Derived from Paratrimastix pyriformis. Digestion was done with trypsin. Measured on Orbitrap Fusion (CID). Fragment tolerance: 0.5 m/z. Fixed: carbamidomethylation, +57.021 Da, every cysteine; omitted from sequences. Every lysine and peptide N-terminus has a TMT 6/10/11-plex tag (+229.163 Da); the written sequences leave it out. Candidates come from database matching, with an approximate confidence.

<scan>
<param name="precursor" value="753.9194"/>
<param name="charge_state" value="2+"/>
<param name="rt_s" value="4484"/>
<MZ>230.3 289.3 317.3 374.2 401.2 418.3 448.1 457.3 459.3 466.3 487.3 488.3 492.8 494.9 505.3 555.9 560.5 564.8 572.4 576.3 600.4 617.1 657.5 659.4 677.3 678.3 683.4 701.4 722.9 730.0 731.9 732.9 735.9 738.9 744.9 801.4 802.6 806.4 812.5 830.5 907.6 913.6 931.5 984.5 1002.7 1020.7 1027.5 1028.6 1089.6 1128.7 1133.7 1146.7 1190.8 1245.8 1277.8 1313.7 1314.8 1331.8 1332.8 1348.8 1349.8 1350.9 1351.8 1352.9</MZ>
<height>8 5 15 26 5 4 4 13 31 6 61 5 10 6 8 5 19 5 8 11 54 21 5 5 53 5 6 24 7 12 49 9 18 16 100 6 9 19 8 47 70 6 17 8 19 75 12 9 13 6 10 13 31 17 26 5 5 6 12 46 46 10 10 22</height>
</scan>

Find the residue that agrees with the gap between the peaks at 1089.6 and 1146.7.
The observed gap, 57.1, agrees with the residue mass of glycine (G), 57.0.

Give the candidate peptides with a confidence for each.
SGIITETASGVSR (confident)

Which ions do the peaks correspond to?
{"a1": 289.3, "b1": 317.3, "b2": 374.2, "y4-NH3": 401.2, "y4": 418.3, "a3": 459.3, "b3": 487.3, "y5": 505.3, "a4": 572.4, "y6": 576.3, "b4": 600.4, "y7-H2O": 659.4, "y7": 677.3, "y7 M+1": 678.3, "b5-H2O": 683.4, "b5": 701.4, "precursor-H2O++": 744.9, "a6": 802.6, "y8": 806.4, "b6-H2O": 812.5, "b6": 830.5, "y9": 907.6, "b7-H2O": 913.6, "b7": 931.5, "b8-H2O": 984.5, "b8": 1002.7, "y10": 1020.7, "b9": 1089.6, "b10-H2O": 1128.7, "y11": 1133.7, "b10": 1146.7, "y12": 1190.8, "b11": 1245.8, "b12": 1332.8}

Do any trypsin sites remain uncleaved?
None present.

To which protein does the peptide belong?
CUB domain-containing protein (PAPYR_1095, A0ABQ8UVL7), residues 36 to 48.

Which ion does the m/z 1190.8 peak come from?
m/z 1190.8 represents y12, namely the last 12 residues (GIITETASGVSR), charge 1+.